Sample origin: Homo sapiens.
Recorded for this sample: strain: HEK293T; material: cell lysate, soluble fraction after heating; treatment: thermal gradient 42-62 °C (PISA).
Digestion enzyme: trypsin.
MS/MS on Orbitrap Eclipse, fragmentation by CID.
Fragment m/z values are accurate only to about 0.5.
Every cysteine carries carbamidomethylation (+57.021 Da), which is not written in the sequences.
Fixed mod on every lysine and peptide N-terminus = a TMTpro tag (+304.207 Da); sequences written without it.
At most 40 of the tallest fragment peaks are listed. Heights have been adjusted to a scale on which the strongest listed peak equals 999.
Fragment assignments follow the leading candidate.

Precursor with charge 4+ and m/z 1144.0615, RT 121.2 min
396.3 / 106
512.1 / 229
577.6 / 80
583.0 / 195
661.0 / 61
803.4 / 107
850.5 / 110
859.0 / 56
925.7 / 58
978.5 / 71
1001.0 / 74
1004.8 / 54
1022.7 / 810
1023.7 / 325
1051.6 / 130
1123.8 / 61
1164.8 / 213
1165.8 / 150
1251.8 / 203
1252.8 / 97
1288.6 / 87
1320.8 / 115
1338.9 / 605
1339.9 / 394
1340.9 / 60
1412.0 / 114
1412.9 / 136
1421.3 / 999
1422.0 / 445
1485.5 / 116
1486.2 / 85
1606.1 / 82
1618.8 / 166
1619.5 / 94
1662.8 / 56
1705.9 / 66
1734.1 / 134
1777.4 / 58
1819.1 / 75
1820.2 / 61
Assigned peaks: 925.7 [y6]; 1022.7 [y7 +P]; 512.1 [y7(2+)]; 577.6 [y8(2+) +M]; 1819.1 [y32(2+)]; 850.5 [b5]; 1051.6 [b7 +SN]; 1164.8 [b8 +I]; 583.0 [b8(2+)]; 1251.8 [b9 +S]; 1338.9 [b10 +S]; 1606.1 [b13 +PGL]; 1734.1 [b14 +Q]; 1004.8 [y7-H2O]; 1320.8 [b10-H2O]; 1412.0 [y24-H2O(2+) or y10]; 1023.7 [y7 13C]; 1165.8 [b8 13C]; 1252.8 [b9 13C]; 1339.9 [b10 13C]
Shortlist:
1. NQMGDSNISSPGLQPSTQLSNLGSTETLEEMPSGSQDK [0.90]
Mods: only the fixed ones
Chemical formula: C176[13C]14H312N48[15N]4O73S2
Calculated mass: 4572.2093 Da
Mass error: +1.7 ppm
Bonds covered: 11 of 37